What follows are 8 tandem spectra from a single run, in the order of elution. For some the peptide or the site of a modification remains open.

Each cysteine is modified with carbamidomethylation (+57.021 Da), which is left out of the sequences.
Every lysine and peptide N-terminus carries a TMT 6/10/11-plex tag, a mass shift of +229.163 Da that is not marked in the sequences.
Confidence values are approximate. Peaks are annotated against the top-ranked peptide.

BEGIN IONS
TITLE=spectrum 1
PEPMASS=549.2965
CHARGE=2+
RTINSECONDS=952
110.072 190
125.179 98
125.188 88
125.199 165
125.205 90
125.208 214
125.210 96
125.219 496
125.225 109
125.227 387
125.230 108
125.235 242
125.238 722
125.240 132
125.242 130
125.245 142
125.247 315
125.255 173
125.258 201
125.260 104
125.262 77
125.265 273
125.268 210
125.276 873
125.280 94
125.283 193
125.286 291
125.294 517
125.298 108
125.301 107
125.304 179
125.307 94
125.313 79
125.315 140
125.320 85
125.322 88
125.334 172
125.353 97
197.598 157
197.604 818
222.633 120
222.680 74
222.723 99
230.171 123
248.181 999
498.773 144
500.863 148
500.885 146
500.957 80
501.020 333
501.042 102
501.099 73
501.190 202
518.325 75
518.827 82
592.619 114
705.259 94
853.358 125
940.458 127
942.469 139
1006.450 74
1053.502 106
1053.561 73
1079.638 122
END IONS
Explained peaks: no assignments
Sequence: no confident match

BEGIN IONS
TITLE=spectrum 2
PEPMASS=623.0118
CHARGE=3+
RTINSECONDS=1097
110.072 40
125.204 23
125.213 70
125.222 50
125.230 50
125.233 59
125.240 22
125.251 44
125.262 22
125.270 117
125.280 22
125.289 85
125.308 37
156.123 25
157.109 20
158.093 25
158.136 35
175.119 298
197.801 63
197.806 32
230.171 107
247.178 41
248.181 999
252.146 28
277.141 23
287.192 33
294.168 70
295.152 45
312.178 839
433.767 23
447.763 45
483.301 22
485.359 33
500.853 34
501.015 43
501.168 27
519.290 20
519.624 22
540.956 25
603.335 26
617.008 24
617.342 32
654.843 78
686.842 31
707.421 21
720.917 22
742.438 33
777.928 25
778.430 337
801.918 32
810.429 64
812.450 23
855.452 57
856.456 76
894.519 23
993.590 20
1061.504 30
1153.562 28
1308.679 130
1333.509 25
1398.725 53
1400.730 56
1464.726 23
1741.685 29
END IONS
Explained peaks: no assignments
Sequence: no reliable match

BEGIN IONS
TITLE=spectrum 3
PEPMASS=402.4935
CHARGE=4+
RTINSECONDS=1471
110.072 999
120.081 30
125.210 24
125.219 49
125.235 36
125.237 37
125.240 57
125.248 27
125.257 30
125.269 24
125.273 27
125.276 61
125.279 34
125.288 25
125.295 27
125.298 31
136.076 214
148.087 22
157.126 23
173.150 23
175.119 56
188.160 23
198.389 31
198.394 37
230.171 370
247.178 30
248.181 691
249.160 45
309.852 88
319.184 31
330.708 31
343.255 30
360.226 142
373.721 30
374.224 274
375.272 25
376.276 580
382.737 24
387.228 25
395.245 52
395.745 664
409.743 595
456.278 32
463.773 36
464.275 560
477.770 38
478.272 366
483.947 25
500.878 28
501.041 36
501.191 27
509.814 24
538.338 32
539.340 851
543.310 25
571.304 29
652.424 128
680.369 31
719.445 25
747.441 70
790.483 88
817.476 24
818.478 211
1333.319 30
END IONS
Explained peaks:
  376.276 y1 +K
  330.708 y3++ +FH
  747.441 y4 +S
  374.224 y4++
  818.478 y5 +A
  409.743 y5++
  110.072 immonium H
  120.081 immonium F
  230.171 intact tag
Sequence: KDSASFHK (confidence 45%)

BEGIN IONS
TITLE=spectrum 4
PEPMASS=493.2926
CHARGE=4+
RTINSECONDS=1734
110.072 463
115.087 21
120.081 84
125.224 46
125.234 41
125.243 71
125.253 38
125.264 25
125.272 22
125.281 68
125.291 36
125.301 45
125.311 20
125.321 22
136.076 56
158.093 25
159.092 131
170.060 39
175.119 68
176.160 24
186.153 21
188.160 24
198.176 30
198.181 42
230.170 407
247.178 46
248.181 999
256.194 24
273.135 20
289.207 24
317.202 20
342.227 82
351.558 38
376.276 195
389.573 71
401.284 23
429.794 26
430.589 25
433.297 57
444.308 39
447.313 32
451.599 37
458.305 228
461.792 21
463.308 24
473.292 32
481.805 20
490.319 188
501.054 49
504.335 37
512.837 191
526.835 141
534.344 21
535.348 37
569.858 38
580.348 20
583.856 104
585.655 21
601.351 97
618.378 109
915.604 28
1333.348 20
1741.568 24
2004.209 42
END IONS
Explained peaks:
  376.276 y1 +K
  490.319 y2 +N
  618.378 y3 +Q
  401.284 b3++ +KLT
  429.794 b4++ +G
  915.604 b5 +G
  458.305 b5++
  526.835 b6++ +H
  351.558 b6+++
  583.856 b7++ +N
  389.573 b7+++
  451.599 b8+++ +W
  473.292 y2-NH3
  601.351 y3-NH3
  110.072 immonium H
  159.092 immonium W
  230.170 intact tag
Sequence: KLTGGHNWQNK (confidence 95%)

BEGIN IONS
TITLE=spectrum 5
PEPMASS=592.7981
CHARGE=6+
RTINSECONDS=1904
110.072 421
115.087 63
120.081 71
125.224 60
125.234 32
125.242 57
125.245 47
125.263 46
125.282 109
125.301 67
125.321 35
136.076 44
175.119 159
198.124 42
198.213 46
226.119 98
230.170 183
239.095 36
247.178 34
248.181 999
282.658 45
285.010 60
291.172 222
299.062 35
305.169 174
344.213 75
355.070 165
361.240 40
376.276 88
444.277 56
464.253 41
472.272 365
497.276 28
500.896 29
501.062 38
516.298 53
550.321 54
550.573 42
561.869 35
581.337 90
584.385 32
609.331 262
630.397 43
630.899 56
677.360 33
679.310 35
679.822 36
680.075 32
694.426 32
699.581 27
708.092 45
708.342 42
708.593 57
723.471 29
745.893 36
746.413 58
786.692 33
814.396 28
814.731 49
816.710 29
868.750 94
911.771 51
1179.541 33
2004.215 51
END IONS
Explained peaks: no assignments
Sequence: unknown

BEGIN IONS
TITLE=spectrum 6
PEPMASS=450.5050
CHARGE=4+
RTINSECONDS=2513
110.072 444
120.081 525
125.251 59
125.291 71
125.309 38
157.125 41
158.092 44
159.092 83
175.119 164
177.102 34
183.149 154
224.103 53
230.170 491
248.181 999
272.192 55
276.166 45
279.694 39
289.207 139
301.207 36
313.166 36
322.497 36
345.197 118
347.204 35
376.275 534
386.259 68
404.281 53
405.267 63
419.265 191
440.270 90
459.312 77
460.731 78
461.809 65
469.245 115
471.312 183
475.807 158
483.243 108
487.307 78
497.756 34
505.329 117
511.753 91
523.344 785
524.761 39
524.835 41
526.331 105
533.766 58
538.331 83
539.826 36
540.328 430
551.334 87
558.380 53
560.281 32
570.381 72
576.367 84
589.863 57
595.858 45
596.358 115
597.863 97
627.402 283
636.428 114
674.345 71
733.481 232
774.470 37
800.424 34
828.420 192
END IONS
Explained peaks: no assignments
Sequence: no reliable match

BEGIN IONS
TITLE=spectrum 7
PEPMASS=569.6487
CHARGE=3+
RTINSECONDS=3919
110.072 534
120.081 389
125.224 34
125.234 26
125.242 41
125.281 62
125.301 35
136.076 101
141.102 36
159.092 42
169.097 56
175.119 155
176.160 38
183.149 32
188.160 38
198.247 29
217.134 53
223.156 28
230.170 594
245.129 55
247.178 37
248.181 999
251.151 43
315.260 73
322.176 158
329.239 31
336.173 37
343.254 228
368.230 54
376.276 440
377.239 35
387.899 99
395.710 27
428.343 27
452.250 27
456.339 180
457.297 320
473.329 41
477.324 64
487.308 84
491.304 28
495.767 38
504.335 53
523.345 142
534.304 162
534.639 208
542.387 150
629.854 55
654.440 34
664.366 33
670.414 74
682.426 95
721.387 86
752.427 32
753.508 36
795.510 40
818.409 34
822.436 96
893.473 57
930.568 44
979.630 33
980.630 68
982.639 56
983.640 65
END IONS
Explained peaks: no assignments
Sequence: unassigned

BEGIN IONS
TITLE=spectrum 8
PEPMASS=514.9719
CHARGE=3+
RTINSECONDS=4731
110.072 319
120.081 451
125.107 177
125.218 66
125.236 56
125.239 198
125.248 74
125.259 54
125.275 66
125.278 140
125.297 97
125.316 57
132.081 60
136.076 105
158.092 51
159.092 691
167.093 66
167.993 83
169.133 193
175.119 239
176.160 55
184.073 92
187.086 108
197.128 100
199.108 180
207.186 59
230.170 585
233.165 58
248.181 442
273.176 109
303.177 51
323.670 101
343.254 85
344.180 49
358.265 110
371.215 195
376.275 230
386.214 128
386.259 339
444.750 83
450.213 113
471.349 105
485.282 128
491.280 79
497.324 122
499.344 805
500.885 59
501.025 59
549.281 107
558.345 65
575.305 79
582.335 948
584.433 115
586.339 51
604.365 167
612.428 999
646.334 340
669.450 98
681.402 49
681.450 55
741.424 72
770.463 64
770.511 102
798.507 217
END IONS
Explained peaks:
  175.119 y1 +R
  303.177 y3 +AG
  450.213 y4 +M(ox)
  549.281 y5 +V
  646.334 y6 +P
  323.670 y6++
  386.259 b2 +GV
  499.344 b3 +L
  612.428 b4 +L
  798.507 b5 +W
  158.092 y1-NH3
  386.214 y4-CH4SO
  485.282 y5-CH4SO
  582.335 y6-CH4SO
  681.402 y7-CH4SO
  358.265 a2
  471.349 a3
  584.433 a4
  770.511 a5
  159.092 immonium W
  230.170 intact tag
Sequence: GVLLWVPVM(ox)AGR (confidence 98%)

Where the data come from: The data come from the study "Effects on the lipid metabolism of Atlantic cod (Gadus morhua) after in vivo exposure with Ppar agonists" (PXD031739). Taxon: Gadus morhua. Recorded for this sample: material: liver. The proteins had been digested by trypsin. Fragment spectra were generated by HCD and measured on Q Exactive.